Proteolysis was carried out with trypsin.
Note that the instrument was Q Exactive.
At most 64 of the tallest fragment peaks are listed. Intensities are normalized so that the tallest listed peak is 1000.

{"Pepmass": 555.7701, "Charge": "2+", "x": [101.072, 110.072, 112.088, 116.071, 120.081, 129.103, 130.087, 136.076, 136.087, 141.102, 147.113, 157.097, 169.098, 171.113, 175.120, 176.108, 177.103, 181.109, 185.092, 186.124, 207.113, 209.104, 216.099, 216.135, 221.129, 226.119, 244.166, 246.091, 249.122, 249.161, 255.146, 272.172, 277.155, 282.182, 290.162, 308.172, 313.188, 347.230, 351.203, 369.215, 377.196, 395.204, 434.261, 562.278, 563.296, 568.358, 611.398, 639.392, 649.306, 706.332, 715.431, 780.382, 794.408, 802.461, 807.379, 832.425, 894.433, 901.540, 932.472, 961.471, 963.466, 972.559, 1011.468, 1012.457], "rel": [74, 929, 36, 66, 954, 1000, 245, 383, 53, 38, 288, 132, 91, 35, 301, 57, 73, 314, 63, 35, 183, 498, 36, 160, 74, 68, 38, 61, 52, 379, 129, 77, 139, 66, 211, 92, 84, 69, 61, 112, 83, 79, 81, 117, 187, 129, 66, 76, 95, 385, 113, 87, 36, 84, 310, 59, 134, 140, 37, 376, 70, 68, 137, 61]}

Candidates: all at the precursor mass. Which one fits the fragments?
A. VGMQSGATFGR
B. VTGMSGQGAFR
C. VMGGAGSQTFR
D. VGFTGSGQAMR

D: VGFTGSGQAMR.

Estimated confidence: near certain
Annotated peaks: 101.072: Q immonium, 112.088: R-NH3 immonium, 120.081: F immonium, 129.103: a2, 157.097: b2, 175.120: y1, 377.196: y3, 562.278: y5, 649.306: y6, 706.332: y7, 807.379: y8, 1011.468: y10